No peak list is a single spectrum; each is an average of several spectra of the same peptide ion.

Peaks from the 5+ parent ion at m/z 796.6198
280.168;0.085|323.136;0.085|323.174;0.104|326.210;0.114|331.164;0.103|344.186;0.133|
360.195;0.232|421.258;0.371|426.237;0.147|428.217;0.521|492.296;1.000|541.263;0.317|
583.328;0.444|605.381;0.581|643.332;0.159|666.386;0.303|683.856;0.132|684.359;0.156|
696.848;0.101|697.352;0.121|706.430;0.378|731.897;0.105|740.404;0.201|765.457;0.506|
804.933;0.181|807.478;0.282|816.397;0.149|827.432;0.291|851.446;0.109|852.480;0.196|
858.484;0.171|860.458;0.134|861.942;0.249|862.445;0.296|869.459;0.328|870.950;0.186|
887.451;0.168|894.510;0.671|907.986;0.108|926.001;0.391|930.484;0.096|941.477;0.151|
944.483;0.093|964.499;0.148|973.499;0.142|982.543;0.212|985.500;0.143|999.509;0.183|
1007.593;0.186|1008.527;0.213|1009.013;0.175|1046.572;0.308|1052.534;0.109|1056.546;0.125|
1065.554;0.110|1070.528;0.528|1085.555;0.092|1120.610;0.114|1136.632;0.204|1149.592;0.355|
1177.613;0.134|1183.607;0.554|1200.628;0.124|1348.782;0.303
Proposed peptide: QPNFTEKLELPSLQDFGALLEEQSKEISTTIAFVR, 99%
PTMs: none; Share of listed intensity explained: 58%; Protein: Pyruvate dehydrogenase E1 component (aceE, P0AFG8); Taxon: Escherichia coli
Ions assigned:
280.168;0.085 (?)|323.136;0.085 (b(3)-NH3+)|323.174;0.104 (?)|326.210;0.114 (?)|331.164;0.103 (?)|344.186;0.133 (?)|
360.195;0.232 (?)|421.258;0.371 (y(3)+)|426.237;0.147 (PSLQ internal)|428.217;0.521 (?)|492.296;1.000 (y(4)+)|541.263;0.317 (PSLQD internal)|
583.328;0.444 (?)|605.381;0.581 (y(5)+)|643.332;0.159 (?)|666.386;0.303 (?)|683.856;0.132 (b(12)-H2O++)|684.359;0.156 (b(12)-H2O++ iso1)|
696.848;0.101 (?)|697.352;0.121 (?)|706.430;0.378 (y(6)+)|731.897;0.105 (y(13)-NH3++)|740.404;0.201 (?)|765.457;0.506 (?)|
804.933;0.181 (y(14)++)|807.478;0.282 (y(7)+)|816.397;0.149 (?)|827.432;0.291 (?)|851.446;0.109 (?)|852.480;0.196 (?)|
858.484;0.171 (?)|860.458;0.134 (y(15)-H2O++)|861.942;0.249 (b(15)-H2O++)|862.445;0.296 (b(15)-H2O++ iso1)|869.459;0.328 (y(15)++)|870.950;0.186 (b(15)++)|
887.451;0.168 (?)|894.510;0.671 (y(8)+)|907.986;0.108 (?)|926.001;0.391 (y(16)++)|930.484;0.096 (?)|941.477;0.151 (b(8)-NH3+)|
944.483;0.093 (b(16)++)|964.499;0.148 (?)|973.499;0.142 (?)|982.543;0.212 (y(17)++)|985.500;0.143 (?)|999.509;0.183 (b(18)-H2O++)|
1007.593;0.186 (y(9)+)|1008.527;0.213 (?)|1009.013;0.175 (?)|1046.572;0.308 (y(19)++)|1052.534;0.109 (?)|1056.546;0.125 (b(19)-NH3++)|
1065.554;0.110 (?)|1070.528;0.528 (b(9)-NH3+)|1085.555;0.092 (?)|1120.610;0.114 (?)|1136.632;0.204 (y(10)+)|1149.592;0.355 (?)|
1177.613;0.134 (y(21)++)|1183.607;0.554 (b(10)-NH3+)|1200.628;0.124 (b(10)+)|1348.782;0.303 (?)

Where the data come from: In terms of species, the sample is from Escherichia coli. Fragmented by HCD.